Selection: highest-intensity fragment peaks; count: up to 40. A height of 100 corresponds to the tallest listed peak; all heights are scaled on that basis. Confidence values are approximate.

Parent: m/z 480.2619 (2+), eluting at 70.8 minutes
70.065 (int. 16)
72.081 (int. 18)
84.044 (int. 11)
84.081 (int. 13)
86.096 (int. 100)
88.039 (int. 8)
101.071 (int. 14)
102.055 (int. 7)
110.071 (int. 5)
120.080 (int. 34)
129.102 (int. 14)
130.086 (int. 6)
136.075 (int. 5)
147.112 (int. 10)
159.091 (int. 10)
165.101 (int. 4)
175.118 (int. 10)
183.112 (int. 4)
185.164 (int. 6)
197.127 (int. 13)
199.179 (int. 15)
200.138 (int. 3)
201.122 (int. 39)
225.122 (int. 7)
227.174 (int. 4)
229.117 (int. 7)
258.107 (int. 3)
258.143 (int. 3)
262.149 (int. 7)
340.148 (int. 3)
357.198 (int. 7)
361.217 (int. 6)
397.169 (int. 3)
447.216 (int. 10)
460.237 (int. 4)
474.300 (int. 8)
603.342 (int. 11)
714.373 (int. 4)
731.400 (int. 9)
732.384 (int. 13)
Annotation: 175.118 (y1), 262.149 (y2), 361.217 (y3), 474.300 (y4), 603.342 (y5), 731.400 (y6), 229.117 (b2), 714.373 (y6-NH3), 357.198 (y6-H2O++), 340.148 (b3-NH3), 88.039 (a1), 201.122 (a2), 258.107 (int. QE), 72.081 (imm(V)), 84.044 (imm(E-H2O)), 86.096 (imm(L/I)), 101.071 (imm(Q)), 102.055 (imm(E))
Candidate sequences:
- DLQELVSR (confidence 99%)
Mods: none; Chemical formula: C40H70N12O15; Monoisotopic mass: 958.5084 Da; Intensity explained: 57%; Bonds covered: 6 of 7; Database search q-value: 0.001

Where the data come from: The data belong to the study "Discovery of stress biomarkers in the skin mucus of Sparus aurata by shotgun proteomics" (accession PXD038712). The sample originates from Sparus aurata. Recorded for this sample: material: skin mucus; treatment: hypoxia. Proteolytic enzyme: trypsin. Which instrument? Q Exactive.